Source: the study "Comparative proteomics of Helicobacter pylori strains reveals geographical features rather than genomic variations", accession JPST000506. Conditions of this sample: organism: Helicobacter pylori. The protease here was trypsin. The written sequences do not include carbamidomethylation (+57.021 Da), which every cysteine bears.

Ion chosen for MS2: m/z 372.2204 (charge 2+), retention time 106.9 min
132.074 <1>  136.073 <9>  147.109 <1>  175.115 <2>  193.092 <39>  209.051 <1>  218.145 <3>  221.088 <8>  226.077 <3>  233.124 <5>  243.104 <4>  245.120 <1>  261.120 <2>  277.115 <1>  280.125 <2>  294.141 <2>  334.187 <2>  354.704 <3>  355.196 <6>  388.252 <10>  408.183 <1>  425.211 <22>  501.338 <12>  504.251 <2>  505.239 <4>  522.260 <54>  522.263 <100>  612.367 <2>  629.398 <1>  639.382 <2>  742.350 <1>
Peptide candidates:
- NQLGLAK - 0.90
Molecular formula: C32H58N10O10
Monoisotopic mass: 742.4337 Da
Precursor mass error: -10.1 ppm
Bonds covered: 3 of 6
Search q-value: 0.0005
From protein: Non-peptidase homolog YmxG (ymxG, O25371)
Neutral mass: 742.426 Da
Stretches of unproven order: G4-K7
Fragment annotation:
* 501.34 = y5
* 388.25 = y4
* 243.10 = b2
* 612.37 = y6-NH3
* 629.40 = y6